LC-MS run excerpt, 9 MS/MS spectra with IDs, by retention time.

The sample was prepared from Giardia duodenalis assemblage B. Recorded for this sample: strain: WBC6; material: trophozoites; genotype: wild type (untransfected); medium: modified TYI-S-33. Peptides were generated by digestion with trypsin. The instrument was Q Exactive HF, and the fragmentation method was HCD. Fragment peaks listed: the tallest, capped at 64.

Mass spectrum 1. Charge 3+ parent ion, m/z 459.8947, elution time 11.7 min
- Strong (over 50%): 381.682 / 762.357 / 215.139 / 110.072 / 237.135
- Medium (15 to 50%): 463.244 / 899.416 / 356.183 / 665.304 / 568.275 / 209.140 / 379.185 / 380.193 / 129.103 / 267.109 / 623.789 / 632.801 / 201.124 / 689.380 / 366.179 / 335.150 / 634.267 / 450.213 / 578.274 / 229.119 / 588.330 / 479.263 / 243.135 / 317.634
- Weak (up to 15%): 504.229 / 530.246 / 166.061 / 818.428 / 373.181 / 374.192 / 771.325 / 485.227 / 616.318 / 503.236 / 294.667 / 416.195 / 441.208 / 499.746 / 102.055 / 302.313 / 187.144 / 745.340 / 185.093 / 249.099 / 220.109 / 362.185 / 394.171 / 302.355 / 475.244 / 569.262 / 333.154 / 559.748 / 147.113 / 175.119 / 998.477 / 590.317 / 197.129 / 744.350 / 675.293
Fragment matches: 102.055 -> Imm-E | 110.072 -> Imm-H | 129.103 -> y1-H2O | 147.113 -> y1 | 185.093 -> internal PS | 209.140 -> internal HV-CO | 215.139 -> a2 | 237.135 -> internal HV | 243.135 -> b2 | 249.099 -> internal EH-H2O | 267.109 -> internal EH | 333.154 -> y5++ | 362.185 -> b3-H2O | 366.179 -> internal EHV | 374.192 -> internal HVH | 379.185 -> y9+++ | 380.193 -> b3 | 381.682 -> y6++ | 441.208 -> y7-H2O++ | 450.213 -> y7++ | 463.244 -> y3 | 479.263 -> b4 | 499.746 -> y8++ | 503.236 -> internal EHVH | 568.275 -> y9++ | 578.274 -> y4 | 588.330 -> a5 | 616.318 -> b5 | 623.789 -> y10-H2O++ | 632.801 -> y10++ | 665.304 -> y5 | 744.350 -> y6-H2O | 745.340 -> y6-NH3 | 762.357 -> y6 | 899.416 -> y7 | 998.477 -> y8
Rank 1: LEHVHPSDC(+57.02)RK - 0.99
Modifications: carbamidomethylation on C9
Theoretical neutral mass: 1376.6619 Da
Intensity explained: 73%
Cleavages seen: 9 of 10
Species: Giardia duodenalis
Residues whose order the peaks leave open: C9-R10

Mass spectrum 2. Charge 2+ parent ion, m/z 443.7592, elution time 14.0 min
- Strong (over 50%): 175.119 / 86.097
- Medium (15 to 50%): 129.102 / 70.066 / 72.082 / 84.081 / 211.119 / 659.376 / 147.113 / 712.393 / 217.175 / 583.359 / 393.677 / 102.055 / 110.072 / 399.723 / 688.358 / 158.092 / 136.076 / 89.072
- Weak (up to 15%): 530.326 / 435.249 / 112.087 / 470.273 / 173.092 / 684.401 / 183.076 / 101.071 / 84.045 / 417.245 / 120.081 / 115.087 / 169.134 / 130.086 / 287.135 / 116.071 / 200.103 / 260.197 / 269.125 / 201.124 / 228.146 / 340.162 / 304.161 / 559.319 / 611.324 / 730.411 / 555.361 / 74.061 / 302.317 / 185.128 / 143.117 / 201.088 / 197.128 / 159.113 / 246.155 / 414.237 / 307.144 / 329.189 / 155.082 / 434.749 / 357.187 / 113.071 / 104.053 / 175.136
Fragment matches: 84.045 -> Imm-E-H2O | 86.097 -> Imm-L/I | 102.055 -> Imm-E | 112.087 -> Imm-R-NH3 | 158.092 -> y1-NH3 | 175.119 -> y1 | 211.119 -> b2-NH3 | 228.146 -> b2 | 287.135 -> y2-NH3 | 304.161 -> y2 | 329.189 -> a3 | 340.162 -> b3-NH3 | 357.187 -> b3 | 399.723 -> y6-NH3++ | 417.245 -> y3 | 434.749 -> precursor-H2O++ | 435.249 -> precursor-NH3++ | 470.273 -> b4 | 530.326 -> y4 | 555.361 -> a5 | 583.359 -> b5 | 659.376 -> y5 | 684.401 -> a6 | 712.393 -> b6
Rank 1: AREIIER - 0.99
Modifications: none
Theoretical neutral mass: 885.5032 Da
Intensity explained: 47%
Cleavages seen: 5 of 6
Species: Giardia duodenalis
Residues whose order the peaks leave open: A1-R2

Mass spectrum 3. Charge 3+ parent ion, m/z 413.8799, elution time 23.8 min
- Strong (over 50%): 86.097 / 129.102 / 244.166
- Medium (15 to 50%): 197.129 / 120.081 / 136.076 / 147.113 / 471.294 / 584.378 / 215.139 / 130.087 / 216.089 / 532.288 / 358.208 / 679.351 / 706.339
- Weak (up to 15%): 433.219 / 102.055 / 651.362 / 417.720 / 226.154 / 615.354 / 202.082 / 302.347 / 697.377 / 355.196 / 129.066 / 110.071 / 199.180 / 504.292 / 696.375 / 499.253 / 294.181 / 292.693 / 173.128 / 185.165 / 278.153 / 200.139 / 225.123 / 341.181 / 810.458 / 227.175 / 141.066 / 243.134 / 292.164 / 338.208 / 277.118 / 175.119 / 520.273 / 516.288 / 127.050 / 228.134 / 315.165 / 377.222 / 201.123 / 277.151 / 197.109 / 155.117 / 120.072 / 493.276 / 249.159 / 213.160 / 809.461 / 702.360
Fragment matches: 86.097 -> Imm-L/I | 102.055 -> a1 | 120.081 -> Imm-F | 129.102 -> y1-H2O | 130.087 -> y1-NH3 | 136.076 -> Imm-Y | 147.113 -> y1 | 215.139 -> a2 | 225.123 -> b2-H2O | 226.154 -> y2-H2O | 243.134 -> b2 | 244.166 -> y2 | 277.118 -> internal EF | 292.164 -> internal YK | 315.165 -> internal KGE | 355.196 -> y3-H2O | 417.720 -> y7++ | 499.253 -> y8++ | 520.273 -> y4 | 706.339 -> y6
Rank 1: ELYKGEFEPK - 0.99
Modifications: none
Theoretical neutral mass: 1238.6183 Da
Intensity explained: 56%
Cleavages seen: 6 of 9
Residues whose order the peaks leave open: E1-L2, G5-E6, F7-E8

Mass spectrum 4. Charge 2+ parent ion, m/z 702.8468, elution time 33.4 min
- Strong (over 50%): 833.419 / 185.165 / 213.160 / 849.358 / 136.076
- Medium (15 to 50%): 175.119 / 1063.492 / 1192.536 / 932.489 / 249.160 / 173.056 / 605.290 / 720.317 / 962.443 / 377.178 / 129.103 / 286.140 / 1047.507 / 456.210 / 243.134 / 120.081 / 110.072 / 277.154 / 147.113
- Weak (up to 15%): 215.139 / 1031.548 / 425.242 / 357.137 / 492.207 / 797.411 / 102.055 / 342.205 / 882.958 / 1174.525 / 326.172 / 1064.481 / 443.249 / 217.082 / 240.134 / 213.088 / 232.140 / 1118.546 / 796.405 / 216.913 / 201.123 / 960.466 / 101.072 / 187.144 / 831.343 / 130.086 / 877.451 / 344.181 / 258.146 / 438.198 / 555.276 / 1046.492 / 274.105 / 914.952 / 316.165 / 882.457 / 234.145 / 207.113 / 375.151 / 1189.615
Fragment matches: 102.055 -> Imm-E | 175.119 -> y1 | 185.165 -> a2 | 187.144 -> internal TI-CO | 213.160 -> b2 | 215.139 -> internal TI | 243.134 -> internal LE | 326.172 -> internal LET-H2O | 342.205 -> b3 | 344.181 -> internal LET | 377.178 -> y3 | 425.242 -> b4-H2O | 443.249 -> b4 | 492.207 -> y4 | 605.290 -> y5 | 720.317 -> y6 | 831.343 -> y7-H2O | 849.358 -> y7 | 962.443 -> y8 | 1063.492 -> y9 | 1174.525 -> y10-H2O | 1192.536 -> y10
Rank 1: VLETIEDIDSDR - 0.99
Modifications: none
Theoretical neutral mass: 1403.6780 Da
Intensity explained: 48%
Cleavages seen: 9 of 11
Species: Giardia duodenalis
Residues whose order the peaks leave open: V1-L2, S10-D11

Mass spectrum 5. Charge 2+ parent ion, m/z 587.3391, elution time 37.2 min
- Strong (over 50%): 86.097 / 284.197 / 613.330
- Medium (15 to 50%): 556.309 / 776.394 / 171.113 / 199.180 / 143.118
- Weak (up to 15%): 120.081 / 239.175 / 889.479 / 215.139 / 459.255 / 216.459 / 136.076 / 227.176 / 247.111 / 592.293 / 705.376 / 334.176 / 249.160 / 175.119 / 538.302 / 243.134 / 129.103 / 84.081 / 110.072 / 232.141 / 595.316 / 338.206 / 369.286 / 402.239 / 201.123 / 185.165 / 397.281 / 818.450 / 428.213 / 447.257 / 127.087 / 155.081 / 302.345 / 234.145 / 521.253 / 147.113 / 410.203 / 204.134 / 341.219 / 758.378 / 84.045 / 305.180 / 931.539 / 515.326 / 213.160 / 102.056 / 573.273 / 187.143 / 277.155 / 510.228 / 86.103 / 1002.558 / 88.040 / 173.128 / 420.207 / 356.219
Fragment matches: 84.045 -> Imm-E-H2O | 84.081 -> Imm-K-NH3 | 86.097 -> Imm-L/I | 102.056 -> a1 | 129.103 -> y1-H2O | 147.113 -> y1 | 215.139 -> a2 | 234.145 -> y2 | 243.134 -> b2 | 338.206 -> b3-H2O | 356.219 -> b3 | 420.207 -> y4 | 521.253 -> y5 | 592.293 -> y6 | 705.376 -> y7 | 818.450 -> y8 | 931.539 -> y9
Rank 1: EILLLATGESK - 0.95
Modifications: none
Theoretical neutral mass: 1172.6653 Da
Intensity explained: 28%
Cleavages seen: 8 of 10
Residues whose order the peaks leave open: E1-I2, G8-E9

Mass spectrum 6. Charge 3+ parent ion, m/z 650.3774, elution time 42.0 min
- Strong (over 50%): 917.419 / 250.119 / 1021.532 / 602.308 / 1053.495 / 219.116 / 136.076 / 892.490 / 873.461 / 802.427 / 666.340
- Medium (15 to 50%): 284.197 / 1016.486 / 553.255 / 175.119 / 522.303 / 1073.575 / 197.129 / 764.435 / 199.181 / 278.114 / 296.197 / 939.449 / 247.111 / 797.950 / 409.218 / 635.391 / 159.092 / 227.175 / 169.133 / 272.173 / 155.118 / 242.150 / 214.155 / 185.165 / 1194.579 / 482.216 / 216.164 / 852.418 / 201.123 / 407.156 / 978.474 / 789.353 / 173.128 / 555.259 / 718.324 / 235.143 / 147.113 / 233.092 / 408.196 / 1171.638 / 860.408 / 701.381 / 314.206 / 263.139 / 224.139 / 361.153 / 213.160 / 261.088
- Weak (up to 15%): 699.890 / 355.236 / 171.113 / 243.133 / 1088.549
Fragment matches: 175.119 -> y1 | 214.155 -> a2 | 224.139 -> b2-H2O | 242.150 -> b2 | 272.173 -> y2 | 355.236 -> b3 | 699.890 -> y12++ | 797.950 -> y14++ | 1171.638 -> y10
Rank 1: QLIPVVQSLDNQTLKPR - 0.90
Modifications: none
Theoretical neutral mass: 1948.1106 Da
Intensity explained: 10%
Cleavages seen: 6 of 16
Residues whose order the peaks leave open: Q1-L2, P4-V5, V6-Q7, S8-K15
Looks chimeric with: M(+15.99)VNSWLAFC(+57.02)R [z=2] - 247.111 -> b2 | 361.153 -> b3 | 482.216 -> y3 | 553.255 -> y4 | 666.340 -> y5 | 852.418 -> y6 | 939.449 -> y7 | 1053.495 -> y8

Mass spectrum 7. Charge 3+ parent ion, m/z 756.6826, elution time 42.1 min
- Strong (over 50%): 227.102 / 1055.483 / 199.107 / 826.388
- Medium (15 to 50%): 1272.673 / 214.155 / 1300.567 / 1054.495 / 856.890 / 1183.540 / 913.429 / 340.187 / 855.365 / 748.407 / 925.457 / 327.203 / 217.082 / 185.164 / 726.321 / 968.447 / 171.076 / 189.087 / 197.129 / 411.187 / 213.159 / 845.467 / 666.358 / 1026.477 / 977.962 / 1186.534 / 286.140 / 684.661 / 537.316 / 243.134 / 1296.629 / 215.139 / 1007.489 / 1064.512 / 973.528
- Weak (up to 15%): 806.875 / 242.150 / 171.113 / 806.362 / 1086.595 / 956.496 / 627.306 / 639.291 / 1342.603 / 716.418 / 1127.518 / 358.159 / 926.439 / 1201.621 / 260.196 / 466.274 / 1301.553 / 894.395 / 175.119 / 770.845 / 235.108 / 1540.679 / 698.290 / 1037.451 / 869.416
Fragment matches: 189.087 -> a2 | 217.082 -> b2 | 286.140 -> a3 | 340.187 -> internal PEL | 358.159 -> internal DEL | 466.274 -> y3 | 537.316 -> y4 | 639.291 -> b6-H2O | 666.358 -> y5 | 770.845 -> y12++ | 806.362 -> y13++ | 826.388 -> y6 | 856.890 -> y14++ | 913.429 -> y15++ | 925.457 -> y7 | 977.962 -> y16++ | 1026.477 -> y17++ | 1054.495 -> y8 | 1183.540 -> y9 | 1296.629 -> y10 | 1540.679 -> y12
Rank 1: TDPELTADELEEVC(+57.02)EAYRK - 0.99
Modifications: carbamidomethylation on C14
Theoretical neutral mass: 2267.0264 Da
Intensity explained: 34%
Cleavages seen: 14 of 18
Residues whose order the peaks leave open: T1-D2, D8-E9, Y17-K19
Looks chimeric with: LVNMSLESGEMFR [z=2] - 175.119 -> y1 | 213.159 -> b2 | 327.203 -> b3 | 726.321 -> y6 | 855.365 -> y7 | 968.447 -> y8 | 1055.483 -> y9 | 1300.567 -> y11

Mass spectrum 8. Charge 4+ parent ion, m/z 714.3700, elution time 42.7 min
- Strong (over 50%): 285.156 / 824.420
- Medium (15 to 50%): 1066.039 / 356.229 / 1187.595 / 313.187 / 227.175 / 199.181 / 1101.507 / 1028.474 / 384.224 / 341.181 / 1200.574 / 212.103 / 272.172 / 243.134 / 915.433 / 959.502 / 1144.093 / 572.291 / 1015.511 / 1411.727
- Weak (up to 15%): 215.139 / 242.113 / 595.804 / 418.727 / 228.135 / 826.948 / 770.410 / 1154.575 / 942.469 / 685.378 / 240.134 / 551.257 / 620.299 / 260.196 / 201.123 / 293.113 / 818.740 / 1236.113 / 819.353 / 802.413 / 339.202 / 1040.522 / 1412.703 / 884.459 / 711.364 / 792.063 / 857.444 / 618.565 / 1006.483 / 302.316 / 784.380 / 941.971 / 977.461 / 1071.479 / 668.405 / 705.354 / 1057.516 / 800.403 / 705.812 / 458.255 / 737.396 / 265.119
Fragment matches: 199.181 -> internal IL-CO | 201.123 -> internal VT | 227.175 -> internal IL | 228.135 -> internal LN | 242.113 -> internal PSG | 260.196 -> y2 | 285.156 -> b3 | 341.181 -> internal VPSG | 356.229 -> a4 | 384.224 -> b4 | 668.405 -> y6 | 770.410 -> y14++ | 792.063 -> y22+++ | 824.420 -> y23+++ | 826.948 -> y15++ | 857.444 -> y24+++ | 884.459 -> y16++ | 941.971 -> y17++ | 942.469 -> y17++ iso1 | 1015.511 -> y18++ | 1040.522 -> y9 | 1057.516 -> y19-NH3++ | 1066.039 -> y19++ | 1144.093 -> y21++ | 1154.575 -> y10 | 1187.595 -> y22++ | 1236.113 -> y23++ | 1411.727 -> y13
Rank 1: VANVPSGVTFDDIKGSLNENEHASILK - 0.99
Modifications: none
Theoretical neutral mass: 2853.4509 Da
Intensity explained: 57%
Cleavages seen: 15 of 26
Residues whose order the peaks leave open: V1-N3, G7-V8, G15-L17, E19-E21, H22-I25, L26-K27

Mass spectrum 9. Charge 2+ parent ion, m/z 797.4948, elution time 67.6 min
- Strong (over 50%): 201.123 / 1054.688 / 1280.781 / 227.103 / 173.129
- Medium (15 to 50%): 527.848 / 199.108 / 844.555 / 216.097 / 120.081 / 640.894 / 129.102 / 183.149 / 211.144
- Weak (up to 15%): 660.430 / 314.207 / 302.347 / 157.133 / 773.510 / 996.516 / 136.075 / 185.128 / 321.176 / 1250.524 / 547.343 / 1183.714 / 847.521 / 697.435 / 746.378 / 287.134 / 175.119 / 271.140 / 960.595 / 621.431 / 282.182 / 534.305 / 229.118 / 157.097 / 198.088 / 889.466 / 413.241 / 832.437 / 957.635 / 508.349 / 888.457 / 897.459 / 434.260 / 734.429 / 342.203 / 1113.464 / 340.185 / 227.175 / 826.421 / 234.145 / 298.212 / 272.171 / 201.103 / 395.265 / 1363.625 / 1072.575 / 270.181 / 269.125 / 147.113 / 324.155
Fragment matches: 129.102 -> y1-H2O | 147.113 -> y1 | 157.133 -> internal LA-CO | 173.129 -> a2 | 183.149 -> internal LP-CO | 185.128 -> internal LA | 199.108 -> internal PE-CO | 201.123 -> b2 | 211.144 -> internal LP | 227.103 -> internal PE | 227.175 -> internal LL | 234.145 -> y2 | 282.182 -> internal PLA | 298.212 -> internal LAL | 314.207 -> b3 | 321.176 -> y3 | 324.155 -> internal PEP | 340.185 -> internal LPE | 395.265 -> internal PLAL | 434.260 -> y4 | 508.349 -> internal PLALL | 527.848 -> y10++ | 547.343 -> y5 | 621.431 -> internal PLALLL | 640.894 -> y12++ | 660.430 -> y6 | 697.435 -> y13++ | 773.510 -> y7 | 844.555 -> y8 | 957.635 -> y9 | 1054.688 -> y10 | 1280.781 -> y12
Rank 1: SLLPEPLALLLLSSK - 0.99
Modifications: none
Theoretical neutral mass: 1592.9753 Da
Intensity explained: 73%
Cleavages seen: 12 of 14
Residues whose order the peaks leave open: S1-L2, P4-E5
Looks chimeric with: ATGEFITSLIGNIALAAPDYVPR [z=3] - 175.119 -> y1 | 272.171 -> y2 | 534.305 -> y4 | 746.378 -> y6 | 888.457 -> y8 | 1072.575 -> y10